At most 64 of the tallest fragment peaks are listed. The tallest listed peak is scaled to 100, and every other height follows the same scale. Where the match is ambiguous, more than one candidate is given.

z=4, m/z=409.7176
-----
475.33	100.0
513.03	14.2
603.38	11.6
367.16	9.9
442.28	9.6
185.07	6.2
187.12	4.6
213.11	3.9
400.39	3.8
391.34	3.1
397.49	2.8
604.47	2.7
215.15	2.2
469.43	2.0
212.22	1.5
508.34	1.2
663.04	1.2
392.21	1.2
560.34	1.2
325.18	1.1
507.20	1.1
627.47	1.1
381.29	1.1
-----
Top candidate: VLVADKYDLSYHGR (90%)
Modified residues: none
Calculated monoisotopic mass: 1634.8417 Da
Precursor error: -0.2 ppm
Explained intensity: 75%
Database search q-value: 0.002
From protein: 2-oxoglutarate dehydrogenase E1 component (odhA, A6QGW6)
Residues: 890-903
Measured neutral mass: 1634.841 Da
Assigned peaks:
-----
475.33	100.0 = y12+++
513.03	14.2 = y13+++
603.38	11.6 = none
367.16	9.9 = y6++
442.28	9.6 = y11+++
185.07	6.2 = none
187.12	4.6 = none
213.11	3.9 = b2+
400.39	3.8 = none
391.34	3.1 = none
397.49	2.8 = none
604.47	2.7 = none
215.15	2.2 = y2-NH3+
469.43	2.0 = none
212.22	1.5 = none
508.34	1.2 = none
663.04	1.2 = none
392.21	1.2 = none
560.34	1.2 = none
325.18	1.1 = none
507.20	1.1 = none
627.47	1.1 = none
381.29	1.1 = none
-----

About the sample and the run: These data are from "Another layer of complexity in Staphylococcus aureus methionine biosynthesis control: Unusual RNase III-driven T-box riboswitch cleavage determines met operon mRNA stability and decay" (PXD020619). The specimen is from Staphylococcus aureus subsp. aureus str. Newman. Experimental condition: strain: Newman; material: cells; medium: chemically defined medium without methionine; treatment: methionine addition after methionine deprivation; dose: 10 mM methionine. The sample was digested using trypsin. Low-resolution MS/MS; allow 0.5 m/z on fragment masses.